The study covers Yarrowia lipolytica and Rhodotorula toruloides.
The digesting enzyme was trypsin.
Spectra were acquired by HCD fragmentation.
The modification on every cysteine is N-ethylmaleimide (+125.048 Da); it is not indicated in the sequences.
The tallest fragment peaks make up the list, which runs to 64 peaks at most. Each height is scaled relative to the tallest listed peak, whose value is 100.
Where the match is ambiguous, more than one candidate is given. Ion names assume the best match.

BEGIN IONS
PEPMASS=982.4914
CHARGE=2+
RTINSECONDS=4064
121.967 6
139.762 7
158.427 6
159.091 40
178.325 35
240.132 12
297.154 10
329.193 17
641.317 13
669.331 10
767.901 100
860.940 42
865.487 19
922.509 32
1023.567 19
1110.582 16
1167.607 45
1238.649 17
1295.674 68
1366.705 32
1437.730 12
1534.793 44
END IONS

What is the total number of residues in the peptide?
21 residues long.

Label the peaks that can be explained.
y3 +GPR at 329.193, y9 at 865.487, y10 +G at 922.509, y12 +ST at 1110.582, y13 +G at 1167.607, y14 +A at 1238.649, y15 +G at 1295.674, y16 +A at 1366.705, y17 +A at 1437.730, y18 +P at 1534.793, y18^2 at 767.901, y19^2 +W at 860.940, int. PAA at 240.132, int. PAAG at 297.154, imm(W) at 159.091

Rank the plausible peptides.
WGWPAAGAGSTGPSPAAIGPR
Certainty: secure

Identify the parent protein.
Proteophosphoglycan 5 (AAT19DRAFT_12834, A0A2T0ACT4, Rhodotorula toruloides), residues 214 to 234 (shared; other genes: 2).